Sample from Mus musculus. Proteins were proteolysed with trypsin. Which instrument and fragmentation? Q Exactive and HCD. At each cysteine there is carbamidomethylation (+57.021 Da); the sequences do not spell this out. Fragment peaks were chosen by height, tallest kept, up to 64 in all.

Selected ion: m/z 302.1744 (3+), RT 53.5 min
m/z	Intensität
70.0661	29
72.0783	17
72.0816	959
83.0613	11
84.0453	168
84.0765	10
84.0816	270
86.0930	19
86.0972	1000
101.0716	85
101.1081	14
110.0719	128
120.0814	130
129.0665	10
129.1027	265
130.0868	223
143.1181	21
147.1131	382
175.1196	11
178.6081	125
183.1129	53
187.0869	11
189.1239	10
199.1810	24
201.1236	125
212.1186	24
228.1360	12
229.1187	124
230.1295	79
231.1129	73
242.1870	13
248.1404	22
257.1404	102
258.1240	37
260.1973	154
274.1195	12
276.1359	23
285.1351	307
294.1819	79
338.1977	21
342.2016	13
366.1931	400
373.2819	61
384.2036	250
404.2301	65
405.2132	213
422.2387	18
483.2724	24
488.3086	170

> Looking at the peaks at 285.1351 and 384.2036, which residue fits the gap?
They sit 99.0685 apart, and that matches valine (V) (residue mass 99.0684).

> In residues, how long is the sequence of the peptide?
Its length is 7 residues.

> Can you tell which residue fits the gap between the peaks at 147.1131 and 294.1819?
The distance between the peaks is 147.0688, which fits the residue mass of phenylalanine (F), 147.0684.

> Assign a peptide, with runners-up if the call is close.
HFVVQFK
Certainty: almost certain, 98%

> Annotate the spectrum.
{"72.0816": "immonium V", "84.0453": "immonium Q-NH3", "84.0816": "immonium K-NH3", "101.0716": "immonium Q", "101.1081": "immonium K", "110.0719": "immonium H", "120.0814": "immonium F", "129.1027": "y1-H2O", "130.0868": "y1-NH3", "147.1131": "y1", "228.1360": "int. VQ", "248.1404": "int. QF-CO", "257.1404": "a2", "276.1359": "int. QF", "285.1351": "b2", "294.1819": "y2", "366.1931": "b3-H2O", "384.2036": "b3", "404.2301": "y3-H2O", "405.2132": "y3-NH3", "422.2387": "y3", "483.2724": "b4"}

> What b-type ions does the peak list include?
b2, b3 and b4.

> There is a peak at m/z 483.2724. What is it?
That peak, m/z 483.2724, is b4: the first 4 residues (HFVV), charge 1+.

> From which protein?
H-2 class II histocompatibility antigen, A-D beta chain (H2-Ab1, P01921), residues 33 to 39; number of other genes with the same peptide: 2.

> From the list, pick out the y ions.
y1, y2 and y3.